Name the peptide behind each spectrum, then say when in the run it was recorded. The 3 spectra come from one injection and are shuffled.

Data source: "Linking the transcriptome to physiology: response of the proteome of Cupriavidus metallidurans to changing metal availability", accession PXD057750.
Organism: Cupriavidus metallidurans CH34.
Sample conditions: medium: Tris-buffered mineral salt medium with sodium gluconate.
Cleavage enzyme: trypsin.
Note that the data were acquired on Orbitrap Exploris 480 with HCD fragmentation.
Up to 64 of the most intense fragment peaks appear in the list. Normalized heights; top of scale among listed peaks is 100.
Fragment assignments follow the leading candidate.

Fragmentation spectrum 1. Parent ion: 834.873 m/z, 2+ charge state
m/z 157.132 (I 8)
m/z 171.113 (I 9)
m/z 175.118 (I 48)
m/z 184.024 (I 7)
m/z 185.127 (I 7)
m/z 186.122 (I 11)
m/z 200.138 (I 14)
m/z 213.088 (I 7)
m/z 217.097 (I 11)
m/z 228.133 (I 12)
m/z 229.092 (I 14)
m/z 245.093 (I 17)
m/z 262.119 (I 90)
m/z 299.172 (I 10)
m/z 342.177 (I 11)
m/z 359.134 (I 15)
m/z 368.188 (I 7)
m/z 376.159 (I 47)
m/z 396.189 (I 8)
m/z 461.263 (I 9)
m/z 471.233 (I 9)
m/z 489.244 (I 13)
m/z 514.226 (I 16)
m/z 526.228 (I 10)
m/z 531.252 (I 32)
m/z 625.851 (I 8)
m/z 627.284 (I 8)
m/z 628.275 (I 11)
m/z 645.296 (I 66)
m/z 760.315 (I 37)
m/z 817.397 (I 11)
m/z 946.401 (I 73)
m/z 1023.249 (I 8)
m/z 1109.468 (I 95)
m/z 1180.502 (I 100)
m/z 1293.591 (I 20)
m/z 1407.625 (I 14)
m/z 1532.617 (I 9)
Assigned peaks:
175.118 → y1
531.252 → y5
645.296 → y6
760.315 → y7
946.401 → y8
1109.468 → y9
1180.502 → y10
1293.591 → y11
1407.625 → y12
262.119 → b2
376.159 → b3
489.244 → b4
514.226 → y5-NH3
627.284 → y6-H2O
628.275 → y6-NH3
245.093 → b2-NH3
359.134 → b3-NH3
471.233 → b4-H2O
157.132 → internal LA-CO
185.127 → internal LA
200.138 → internal NL-CO
228.133 → internal NL
229.092 → internal NN
299.172 → internal NLA
342.177 → internal NNL
Rank 1: FNNLAYWDNPSGDR
Assignment confidence: almost certain
tR = 77.4 min

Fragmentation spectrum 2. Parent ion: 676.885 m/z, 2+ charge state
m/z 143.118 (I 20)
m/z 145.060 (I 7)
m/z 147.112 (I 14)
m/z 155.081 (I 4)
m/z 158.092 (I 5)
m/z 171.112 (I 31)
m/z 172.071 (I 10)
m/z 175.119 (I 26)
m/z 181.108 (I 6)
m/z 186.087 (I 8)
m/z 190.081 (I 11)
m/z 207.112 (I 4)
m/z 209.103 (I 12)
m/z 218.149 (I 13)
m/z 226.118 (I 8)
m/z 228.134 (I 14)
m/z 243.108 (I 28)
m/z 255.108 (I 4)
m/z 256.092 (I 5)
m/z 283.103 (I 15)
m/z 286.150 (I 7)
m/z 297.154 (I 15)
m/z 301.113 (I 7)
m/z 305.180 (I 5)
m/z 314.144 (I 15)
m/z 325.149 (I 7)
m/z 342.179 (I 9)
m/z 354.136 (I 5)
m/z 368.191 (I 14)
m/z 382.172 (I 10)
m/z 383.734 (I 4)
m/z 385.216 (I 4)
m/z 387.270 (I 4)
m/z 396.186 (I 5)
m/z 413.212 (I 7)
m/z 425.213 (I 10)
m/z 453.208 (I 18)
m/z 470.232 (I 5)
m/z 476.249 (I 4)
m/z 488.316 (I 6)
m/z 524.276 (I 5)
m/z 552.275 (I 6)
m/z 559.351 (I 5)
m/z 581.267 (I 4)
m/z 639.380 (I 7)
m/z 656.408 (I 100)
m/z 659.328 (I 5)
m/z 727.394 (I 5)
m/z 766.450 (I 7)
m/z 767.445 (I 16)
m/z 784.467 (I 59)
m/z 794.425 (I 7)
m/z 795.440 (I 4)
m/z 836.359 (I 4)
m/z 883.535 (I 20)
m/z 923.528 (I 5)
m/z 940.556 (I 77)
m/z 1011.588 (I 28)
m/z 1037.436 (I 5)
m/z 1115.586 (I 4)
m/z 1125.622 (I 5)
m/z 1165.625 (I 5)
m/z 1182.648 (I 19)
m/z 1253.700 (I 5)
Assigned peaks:
175.119 → y1
387.270 → y3
488.316 → y4
559.351 → y5
656.408 → y6
784.467 → y7
883.535 → y8
940.556 → y9
1011.588 → y10
1125.622 → y11
1182.648 → y12
1253.700 → y13
171.112 → b2
228.134 → b3
342.179 → b4
413.212 → b5
470.232 → b6
794.425 → b9
158.092 → y1-NH3
639.380 → y6-NH3
766.450 → y7-H2O
767.445 → y7-NH3
383.734 → y7-H2O++
923.528 → y9-NH3
1165.625 → y12-NH3
325.149 → b4-NH3
396.186 → b5-NH3
453.208 → b6-NH3
552.275 → b7-NH3
143.118 → a2
385.216 → a5
172.071 → internal GN
186.087 → internal NA
226.118 → internal QP
243.108 → internal AGN
297.154 → internal QPA
314.144 → internal AGNA
Rank 1: VAGNAGVQPATLVR
Assignment confidence: almost certain
tR = 52.4 min

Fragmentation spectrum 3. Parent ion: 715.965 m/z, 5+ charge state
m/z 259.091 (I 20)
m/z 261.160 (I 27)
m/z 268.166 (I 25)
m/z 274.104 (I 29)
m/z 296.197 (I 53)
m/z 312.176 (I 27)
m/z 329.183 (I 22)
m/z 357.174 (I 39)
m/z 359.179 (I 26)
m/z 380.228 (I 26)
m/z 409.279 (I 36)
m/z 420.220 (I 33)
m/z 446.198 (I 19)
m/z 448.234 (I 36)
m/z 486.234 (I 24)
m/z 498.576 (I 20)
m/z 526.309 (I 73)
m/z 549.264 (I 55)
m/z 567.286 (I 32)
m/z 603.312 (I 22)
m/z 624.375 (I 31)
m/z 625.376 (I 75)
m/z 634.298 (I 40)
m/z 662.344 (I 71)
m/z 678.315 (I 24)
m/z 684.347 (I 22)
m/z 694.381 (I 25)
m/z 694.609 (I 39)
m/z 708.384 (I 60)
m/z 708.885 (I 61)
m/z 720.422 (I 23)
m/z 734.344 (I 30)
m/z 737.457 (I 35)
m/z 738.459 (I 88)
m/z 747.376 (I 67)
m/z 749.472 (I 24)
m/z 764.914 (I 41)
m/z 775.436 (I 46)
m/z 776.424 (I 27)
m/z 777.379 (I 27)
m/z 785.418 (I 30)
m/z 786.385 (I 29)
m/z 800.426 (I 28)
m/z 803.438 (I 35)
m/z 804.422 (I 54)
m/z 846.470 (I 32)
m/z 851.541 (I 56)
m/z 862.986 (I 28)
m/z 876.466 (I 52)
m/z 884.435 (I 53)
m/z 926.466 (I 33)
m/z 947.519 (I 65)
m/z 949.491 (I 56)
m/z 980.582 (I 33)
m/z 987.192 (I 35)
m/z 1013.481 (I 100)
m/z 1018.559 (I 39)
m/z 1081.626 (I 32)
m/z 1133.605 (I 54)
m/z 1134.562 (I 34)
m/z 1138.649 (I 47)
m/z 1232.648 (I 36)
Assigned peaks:
312.176 → y2
526.309 → y4
625.376 → y5
738.459 → y6
851.541 → y7
980.582 → y8
1081.626 → y9
1138.649 → y10
380.228 → y10+++
708.384 → y13++
764.914 → y14++
678.315 → b6
777.379 → b7
876.466 → b8
567.286 → b10++
1232.648 → b11
1134.562 → b32+++
274.104 → internal ASD
357.174 → internal VQE
708.885 → y13++ 13C
Rank 1: TDNPLHVVQEVIDNASDEALGGYGTEILVTLHR
Assignment confidence: almost certain
tR = 173.1 min